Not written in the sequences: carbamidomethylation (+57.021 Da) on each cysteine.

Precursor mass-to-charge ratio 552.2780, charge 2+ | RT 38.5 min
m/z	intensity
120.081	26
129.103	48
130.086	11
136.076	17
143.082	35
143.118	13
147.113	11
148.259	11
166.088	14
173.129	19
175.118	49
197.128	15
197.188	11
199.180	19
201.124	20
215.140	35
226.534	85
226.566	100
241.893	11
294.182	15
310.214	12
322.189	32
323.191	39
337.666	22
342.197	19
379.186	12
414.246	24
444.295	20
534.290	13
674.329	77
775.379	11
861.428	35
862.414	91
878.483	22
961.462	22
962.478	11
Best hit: AAVSTPWSER, probability 99%
Mods: none; Formula: C48H74N14O16; Mass error: +0.7 ppm; Order taken from the database: P6-E9
Explained peaks: y1 175.12, y5 674.33, y5^2 337.67, y6 775.38, y7 862.41, y8 961.46, b2 143.08, y6-H2O^2 379.19

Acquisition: This sample is of Fomitopsis pinicola origin. The protein sample was treated with trypsin for digestion. Source instrument: Orbitrap Exploris 480.